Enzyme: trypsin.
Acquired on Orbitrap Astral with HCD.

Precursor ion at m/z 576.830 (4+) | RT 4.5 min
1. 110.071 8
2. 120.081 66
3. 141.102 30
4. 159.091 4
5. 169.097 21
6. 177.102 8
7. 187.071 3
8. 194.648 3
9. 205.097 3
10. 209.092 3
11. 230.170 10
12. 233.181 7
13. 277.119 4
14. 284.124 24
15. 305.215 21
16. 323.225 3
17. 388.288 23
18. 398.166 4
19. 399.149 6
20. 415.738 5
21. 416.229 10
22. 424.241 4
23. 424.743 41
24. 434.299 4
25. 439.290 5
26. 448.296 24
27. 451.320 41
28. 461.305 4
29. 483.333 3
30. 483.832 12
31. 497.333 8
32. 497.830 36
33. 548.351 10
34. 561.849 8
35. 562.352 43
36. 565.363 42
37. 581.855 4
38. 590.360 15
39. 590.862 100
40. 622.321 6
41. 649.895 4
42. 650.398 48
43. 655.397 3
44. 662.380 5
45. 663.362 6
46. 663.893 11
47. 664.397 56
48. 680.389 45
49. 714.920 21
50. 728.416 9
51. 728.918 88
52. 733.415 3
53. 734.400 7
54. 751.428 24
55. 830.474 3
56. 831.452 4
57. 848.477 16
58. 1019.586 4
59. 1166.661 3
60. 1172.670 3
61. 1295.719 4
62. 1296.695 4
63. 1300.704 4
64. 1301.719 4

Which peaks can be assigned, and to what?
451.320 y1; 565.363 y2; 680.389 y3; 751.428 y4; 848.477 y5; 424.743 y5^2; 448.296 b3^2; 497.830 b4^2; 562.352 b5^2; 590.862 b6^2; 664.397 b7^2; 728.918 b8^2; 662.380 y3-18; 663.362 y3-17; 733.415 y4-18; 734.400 y4-17; 830.474 y5-18; 831.452 y5-17; 415.738 y5-18^2; 416.229 y5-17^2; 439.290 b3-18^2; 581.855 b6-18^2; 655.397 b7-18^2; 141.102 internal PA-28; 169.097 internal PA; 177.102 internal GF-28; 187.071 internal EG; 205.097 internal GF; 277.119 internal FE; 284.124 internal PAD; 398.166 internal PADN; 120.081 immonium F; 305.215 intact tag

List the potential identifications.
[TMTpro]-K[TMTpro]GTVEGFEPADNK[TMTpro] (confidence 99%)

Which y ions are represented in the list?
y1, y2, y3, y4 and y5.

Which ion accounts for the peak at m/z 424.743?
The signal at m/z 424.743 corresponds to y5^2, namely the last 5 residues (PADNK), charge 2+.

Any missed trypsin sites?
Cleavage was missed after K1, for a total of 1.

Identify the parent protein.
Signal recognition particle 14 kDa protein (SRP14, P37108), residues 43 to 55.